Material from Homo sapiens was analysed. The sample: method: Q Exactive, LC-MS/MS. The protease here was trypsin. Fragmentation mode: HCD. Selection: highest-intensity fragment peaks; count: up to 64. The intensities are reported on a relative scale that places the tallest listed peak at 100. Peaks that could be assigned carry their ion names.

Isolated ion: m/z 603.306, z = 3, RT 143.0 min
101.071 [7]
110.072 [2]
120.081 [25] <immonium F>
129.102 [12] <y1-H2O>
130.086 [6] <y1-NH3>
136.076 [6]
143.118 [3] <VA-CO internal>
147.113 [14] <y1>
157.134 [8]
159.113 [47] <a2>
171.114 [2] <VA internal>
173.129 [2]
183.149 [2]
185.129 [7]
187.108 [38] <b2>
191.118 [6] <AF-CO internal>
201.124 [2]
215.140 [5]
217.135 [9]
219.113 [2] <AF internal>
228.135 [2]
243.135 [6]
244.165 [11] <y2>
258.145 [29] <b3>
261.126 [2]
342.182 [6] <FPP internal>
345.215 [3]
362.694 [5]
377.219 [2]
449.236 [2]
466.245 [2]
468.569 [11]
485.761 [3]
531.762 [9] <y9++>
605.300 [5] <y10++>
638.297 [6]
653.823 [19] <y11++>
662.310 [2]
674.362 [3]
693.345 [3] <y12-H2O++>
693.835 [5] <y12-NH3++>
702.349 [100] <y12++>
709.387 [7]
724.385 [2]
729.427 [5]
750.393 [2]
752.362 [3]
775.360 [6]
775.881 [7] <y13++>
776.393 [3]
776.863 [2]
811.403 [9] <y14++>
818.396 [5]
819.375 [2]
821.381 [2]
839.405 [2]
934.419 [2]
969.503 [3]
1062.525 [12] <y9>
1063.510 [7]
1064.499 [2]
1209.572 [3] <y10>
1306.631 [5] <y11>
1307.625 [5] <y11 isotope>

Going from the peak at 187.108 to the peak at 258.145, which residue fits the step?
The gap amounts to 71.037; the matching residue is alanine (A) at residue mass 71.037.

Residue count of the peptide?
Peptide length = 16 residues.

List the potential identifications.
SVAFPPFPSGRNC[+57.0215]FPK - firm, 99%

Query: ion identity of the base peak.
m/z 702.349 is assigned as y12++, that is, the last 12 residues (PPFPSGRNCFPK), charge 2+.

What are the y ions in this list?
y1, y2, y9, y10, y11, y12, y13 and y14.

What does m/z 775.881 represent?
m/z 775.881 is labelled y13++, which refers to the last 13 residues (FPPFPSGRNCFPK), charge 2+.